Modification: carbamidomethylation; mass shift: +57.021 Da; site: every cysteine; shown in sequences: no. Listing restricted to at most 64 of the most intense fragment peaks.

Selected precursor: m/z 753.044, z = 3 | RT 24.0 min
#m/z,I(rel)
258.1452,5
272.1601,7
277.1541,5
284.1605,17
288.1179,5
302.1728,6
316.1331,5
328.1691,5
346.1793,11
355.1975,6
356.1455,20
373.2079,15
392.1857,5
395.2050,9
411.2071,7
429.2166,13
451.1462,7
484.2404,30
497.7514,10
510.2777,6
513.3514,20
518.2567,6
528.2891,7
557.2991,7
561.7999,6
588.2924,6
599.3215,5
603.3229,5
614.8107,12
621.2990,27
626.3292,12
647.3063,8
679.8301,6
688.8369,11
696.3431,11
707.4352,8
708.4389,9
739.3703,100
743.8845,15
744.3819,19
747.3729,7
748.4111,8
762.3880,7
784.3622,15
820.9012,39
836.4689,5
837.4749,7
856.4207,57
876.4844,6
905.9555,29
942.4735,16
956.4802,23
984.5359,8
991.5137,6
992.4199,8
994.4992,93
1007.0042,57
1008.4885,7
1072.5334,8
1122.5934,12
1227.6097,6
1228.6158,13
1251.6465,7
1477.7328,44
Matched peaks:
m/z 395.2050: y3 +GYR
m/z 621.2990: y5 +PE
m/z 784.3622: y6 +Y
m/z 994.4992: y8 +PI
m/z 497.7514: y8^2
m/z 1122.5934: y9 +K
m/z 561.7999: y9^2
m/z 1251.6465: y10 +E
m/z 1477.7328: y12 +PE
m/z 739.3703: y12^2
m/z 820.9012: y13^2 +Y
m/z 856.4207: y14^2 +A
m/z 905.9555: y15^2 +V
m/z 956.4802: y16^2 +T
m/z 1007.0042: y17^2 +T
m/z 346.1793: b3 +LMT
m/z 328.1691: b3-H2O
m/z 429.2166: b4-H2O
m/z 528.2891: b5-H2O
m/z 599.3215: b6-H2O
m/z 762.3880: b7-H2O
m/z 747.3729: precursor-NH3^3
m/z 258.1452: int. EK
m/z 272.1601: int. TVA
m/z 277.1541: int. IY
m/z 284.1605: int. TTV-H2O
m/z 302.1728: int. TTV
m/z 355.1975: int. EKP
m/z 356.1455: int. PEE
m/z 373.2079: int. TTVA
m/z 484.2404: int. PEEK
Interpretation: LMTTVAYPEEKPIYPEGYR
Confidence in the match: very strong, 99%
Alternatives: none
PTMs: none; Chemical formula: C104H157N23O31S; Bond coverage: 12 of 18; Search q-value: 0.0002; Peptide ends: one end was not made by the enzyme

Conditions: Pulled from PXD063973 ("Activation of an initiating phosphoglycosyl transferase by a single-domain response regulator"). The biological source of the sample is Myxococcus xanthus DK 1622. The peptides result from digestion with trypsin. The mass spectrometer used was Orbitrap Exploris 480, with HCD as the fragmentation method.